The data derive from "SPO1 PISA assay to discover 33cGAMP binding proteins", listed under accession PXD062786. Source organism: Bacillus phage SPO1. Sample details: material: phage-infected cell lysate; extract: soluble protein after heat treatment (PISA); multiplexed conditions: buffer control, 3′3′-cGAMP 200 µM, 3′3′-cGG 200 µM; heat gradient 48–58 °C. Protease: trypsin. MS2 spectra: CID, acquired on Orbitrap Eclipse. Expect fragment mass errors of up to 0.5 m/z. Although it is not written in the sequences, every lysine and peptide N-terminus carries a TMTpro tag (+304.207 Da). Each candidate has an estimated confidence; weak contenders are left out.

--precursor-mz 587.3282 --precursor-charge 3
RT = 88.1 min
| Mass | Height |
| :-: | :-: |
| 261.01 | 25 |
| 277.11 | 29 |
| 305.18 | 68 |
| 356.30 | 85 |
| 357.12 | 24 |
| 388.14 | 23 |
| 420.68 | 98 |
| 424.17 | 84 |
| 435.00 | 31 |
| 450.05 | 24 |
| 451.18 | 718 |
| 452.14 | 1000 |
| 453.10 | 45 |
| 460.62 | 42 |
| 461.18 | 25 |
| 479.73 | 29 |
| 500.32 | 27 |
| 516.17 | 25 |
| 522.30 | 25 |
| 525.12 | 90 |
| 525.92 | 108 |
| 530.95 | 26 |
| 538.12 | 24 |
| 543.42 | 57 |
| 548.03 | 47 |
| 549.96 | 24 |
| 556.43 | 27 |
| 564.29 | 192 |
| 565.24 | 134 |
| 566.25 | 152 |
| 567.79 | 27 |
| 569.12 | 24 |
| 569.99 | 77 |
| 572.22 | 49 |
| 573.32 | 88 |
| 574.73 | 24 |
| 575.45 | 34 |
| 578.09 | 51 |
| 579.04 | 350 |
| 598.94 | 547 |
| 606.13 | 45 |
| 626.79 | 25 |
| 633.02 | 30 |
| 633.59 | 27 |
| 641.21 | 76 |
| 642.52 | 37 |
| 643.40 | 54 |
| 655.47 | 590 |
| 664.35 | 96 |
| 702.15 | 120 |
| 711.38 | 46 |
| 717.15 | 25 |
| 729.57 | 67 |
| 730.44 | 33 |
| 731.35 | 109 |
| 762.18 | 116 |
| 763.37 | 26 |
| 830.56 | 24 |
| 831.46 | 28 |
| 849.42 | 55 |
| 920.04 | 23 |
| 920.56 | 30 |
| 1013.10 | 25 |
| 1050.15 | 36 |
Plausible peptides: {"TNLESAEM[+15.9949]IK": "99%"}
Modified residues: oxidation on M8; Molecular formula: C63[13C]14H132N14[15N]4O25S; Precursor mass error: -3.1 ppm; Share of listed intensity explained: 41%; Cleavages seen: 6 of 9; Neutral mass: 1758.963 Da
Peak labels: y3++ 356.30; y4++ 420.68; y1 451.18; b7++ 525.12; y2 or y7++ 564.29; b8++ 598.94; b9++ 655.47; y3 711.38; b4 762.18; b4 M+1 763.37; b5 849.42